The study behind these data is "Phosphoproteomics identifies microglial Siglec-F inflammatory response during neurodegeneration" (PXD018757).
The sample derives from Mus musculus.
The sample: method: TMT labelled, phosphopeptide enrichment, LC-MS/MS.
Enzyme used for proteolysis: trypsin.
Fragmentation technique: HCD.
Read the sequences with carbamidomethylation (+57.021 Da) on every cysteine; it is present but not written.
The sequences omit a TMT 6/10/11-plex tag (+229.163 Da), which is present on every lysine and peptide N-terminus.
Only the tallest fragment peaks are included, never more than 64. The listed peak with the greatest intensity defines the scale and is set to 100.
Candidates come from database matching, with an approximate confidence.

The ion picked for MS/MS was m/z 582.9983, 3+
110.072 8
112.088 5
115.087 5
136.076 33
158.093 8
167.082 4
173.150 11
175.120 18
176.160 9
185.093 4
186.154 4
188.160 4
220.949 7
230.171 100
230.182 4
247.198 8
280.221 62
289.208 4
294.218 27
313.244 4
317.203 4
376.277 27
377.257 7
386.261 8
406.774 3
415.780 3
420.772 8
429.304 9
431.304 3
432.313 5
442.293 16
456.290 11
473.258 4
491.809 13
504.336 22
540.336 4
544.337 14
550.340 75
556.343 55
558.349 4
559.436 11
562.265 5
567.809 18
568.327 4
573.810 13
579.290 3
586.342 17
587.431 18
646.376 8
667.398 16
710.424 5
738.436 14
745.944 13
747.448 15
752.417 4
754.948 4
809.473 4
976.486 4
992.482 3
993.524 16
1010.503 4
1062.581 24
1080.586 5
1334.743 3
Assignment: KPSS[+79.9663]AAYQK, probability 0.60; else KPS[+79.9663]SAAYQK, probability 0.35
Same sequence; the site is what is uncertain.
Source protein: Syndecan-2 (Sdc2, P43407) | Location: 186-194 | Organism: Mus musculus
Ions assigned (first sequence):
| m/z | ion |
|---|---|
| 136.076 | imm. Y |
| 230.171 | whole tag |
| 294.218 | b1^2 |
| 376.277 | y1 |
| 377.257 | b3-18^2 |
| 386.261 | b3^2 |
| 420.772 | b4-98^2 |
| 456.290 | b5-98^2 |
| 491.809 | b6-98^2 |
| 504.336 | y2 |
| 550.340 | prec-98^3 |
| 559.436 | a1 |
| 587.431 | b1 |
| 667.398 | y3 |
| 738.436 | y4 |
| 809.473 | y5 |
| 1062.581 | b6-18 |
| 1080.586 | b6 |